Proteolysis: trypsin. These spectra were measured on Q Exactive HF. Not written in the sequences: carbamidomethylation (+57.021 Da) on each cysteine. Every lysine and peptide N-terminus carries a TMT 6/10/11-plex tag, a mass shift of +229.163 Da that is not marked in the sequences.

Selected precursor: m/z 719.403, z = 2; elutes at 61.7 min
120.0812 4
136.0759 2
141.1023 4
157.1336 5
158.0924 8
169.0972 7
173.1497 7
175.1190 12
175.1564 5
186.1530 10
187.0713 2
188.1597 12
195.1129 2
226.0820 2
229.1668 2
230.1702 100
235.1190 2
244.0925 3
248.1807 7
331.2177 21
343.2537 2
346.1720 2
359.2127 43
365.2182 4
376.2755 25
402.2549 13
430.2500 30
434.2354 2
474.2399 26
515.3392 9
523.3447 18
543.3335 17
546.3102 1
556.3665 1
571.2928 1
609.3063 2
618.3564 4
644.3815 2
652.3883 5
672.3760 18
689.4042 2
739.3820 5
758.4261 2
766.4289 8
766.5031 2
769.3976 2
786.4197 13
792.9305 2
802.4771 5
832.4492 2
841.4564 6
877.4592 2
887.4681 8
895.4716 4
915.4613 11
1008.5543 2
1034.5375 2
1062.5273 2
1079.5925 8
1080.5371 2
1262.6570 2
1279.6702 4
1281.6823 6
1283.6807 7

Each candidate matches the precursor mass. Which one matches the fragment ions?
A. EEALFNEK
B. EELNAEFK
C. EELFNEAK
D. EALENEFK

D - EALENEFK. Matched b and y ion counts: 6 for A, 8 for B, 4 for C and 14 for D.

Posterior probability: 0.99
Ions assigned:
230.17: intact tag
359.21: b_1
430.25: b_2
376.28: y_1
331.22: a_1
672.38: b_4
523.34: y_2
543.33: b_3
786.42: b_5
402.25: a_2
915.46: b_6
515.34: a_3
766.43: y_4
1079.59: y_7
887.47: a_6
652.39: y_3
895.47: y_5
120.08: imm(F)
244.09: EN internal
758.43: a_5
644.38: a_4
226.08: EN-H2O internal
1008.55: y_6
1062.53: b_7
769.40: b_5-NH3
1034.54: a_7
877.46: y_5-H2O